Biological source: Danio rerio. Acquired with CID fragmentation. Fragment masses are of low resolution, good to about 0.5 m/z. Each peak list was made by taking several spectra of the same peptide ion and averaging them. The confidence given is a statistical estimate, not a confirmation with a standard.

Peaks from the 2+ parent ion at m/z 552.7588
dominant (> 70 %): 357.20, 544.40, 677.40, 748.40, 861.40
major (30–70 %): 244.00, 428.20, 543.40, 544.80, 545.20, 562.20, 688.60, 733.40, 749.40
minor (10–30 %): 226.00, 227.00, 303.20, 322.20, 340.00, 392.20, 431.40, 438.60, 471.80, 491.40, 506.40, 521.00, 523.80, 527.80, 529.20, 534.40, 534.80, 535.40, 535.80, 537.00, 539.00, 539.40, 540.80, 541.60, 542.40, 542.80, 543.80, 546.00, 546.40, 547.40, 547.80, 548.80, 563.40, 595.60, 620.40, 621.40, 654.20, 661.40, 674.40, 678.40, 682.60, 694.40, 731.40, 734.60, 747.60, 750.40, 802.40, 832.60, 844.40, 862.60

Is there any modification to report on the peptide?
No, there is none to report.

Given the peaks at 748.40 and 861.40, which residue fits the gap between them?
Peak-to-peak difference 113.00; matches leucine or isoleucine (L/I), residue mass 113.08.

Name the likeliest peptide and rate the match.
#1 NELADMQQR - 99%

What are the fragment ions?
y6: 748.40
y5: 677.40
b3: 357.20
y7: 861.40
y6 isotope: 749.40
b2: 244.00
b4: 428.20
y4: 562.20
parent-H2O++: 543.80
y3 or y7++: 431.40
y5 isotope: 678.40
y7 isotope: 862.60
b2-H2O: 226.00
b6: 674.40
b7: 802.40
y2: 303.20

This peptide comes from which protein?
Synaptosomal-associated protein 25-A (snap25a, Q5TZ66), residues 9 to 17.

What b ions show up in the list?
b2, b3, b4, b6 and b7.